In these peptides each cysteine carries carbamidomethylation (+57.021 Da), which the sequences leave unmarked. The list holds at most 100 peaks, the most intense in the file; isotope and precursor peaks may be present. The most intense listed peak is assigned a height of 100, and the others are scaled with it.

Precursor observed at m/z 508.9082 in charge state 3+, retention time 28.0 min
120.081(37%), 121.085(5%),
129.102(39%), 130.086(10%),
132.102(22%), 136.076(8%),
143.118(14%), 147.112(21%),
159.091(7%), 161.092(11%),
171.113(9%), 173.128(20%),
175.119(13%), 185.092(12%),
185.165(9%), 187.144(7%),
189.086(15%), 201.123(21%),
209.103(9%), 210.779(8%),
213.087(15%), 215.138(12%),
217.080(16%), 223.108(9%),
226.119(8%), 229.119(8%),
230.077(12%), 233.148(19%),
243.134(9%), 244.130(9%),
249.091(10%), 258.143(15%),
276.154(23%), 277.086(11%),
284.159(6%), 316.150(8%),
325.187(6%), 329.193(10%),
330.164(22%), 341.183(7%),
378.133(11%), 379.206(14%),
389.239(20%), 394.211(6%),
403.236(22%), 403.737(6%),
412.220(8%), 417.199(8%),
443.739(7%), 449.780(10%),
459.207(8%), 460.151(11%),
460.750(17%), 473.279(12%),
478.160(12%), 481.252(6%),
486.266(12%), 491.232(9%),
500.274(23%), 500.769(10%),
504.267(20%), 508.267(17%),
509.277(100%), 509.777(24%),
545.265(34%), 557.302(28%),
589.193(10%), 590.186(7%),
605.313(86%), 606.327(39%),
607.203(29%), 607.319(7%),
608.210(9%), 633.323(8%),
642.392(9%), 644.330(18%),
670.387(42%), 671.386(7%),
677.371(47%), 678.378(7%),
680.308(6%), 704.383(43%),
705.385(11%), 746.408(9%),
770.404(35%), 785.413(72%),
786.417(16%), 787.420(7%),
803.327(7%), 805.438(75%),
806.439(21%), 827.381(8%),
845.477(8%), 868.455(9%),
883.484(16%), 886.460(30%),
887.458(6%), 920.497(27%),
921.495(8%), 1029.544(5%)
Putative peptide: NDTM[Oxidation]ELTVTDIEK
Estimated probability: 0.99
Mods: oxidation on M4 | Calculated mass: 1523.7025 Da | Precursor error: +0.2 ppm | Cleavages seen: 10 of 12 | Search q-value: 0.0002 | Neutral mass: 1523.703 Da | Residues the ladder does not order: N1-D2, T3-M4
Assignments: 147.11: y1; 276.15: y2; 389.24: y3; 504.27: y4; 605.31: y5; 704.38: y6; 805.44: y7; 230.08: b2; 478.16: b4; 607.20: b5; 129.10: y1-H2O; 130.09: y1-NH3; 258.14: y2-H2O; 394.21: y7-H2O(2+); 1029.54: y9-H2O; 460.15: b4-H2O; 589.19: b5-H2O; 803.33: b7-H2O; 316.15: int VTD; 330.16: int TDI; 378.13: int TM[Oxidation]E; 417.20: int TVTD; 459.21: int TDIE; 608.21: b5 M+1; 705.39: y6 M+1; 806.44: y7 M+1

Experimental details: Derived from Arabidopsis thaliana. Recorded for this sample: strain: Col-0; genotype: wild type; material: thylakoid stroma lamellae fraction. Protease: trypsin. These are HCD spectra acquired on Q Exactive.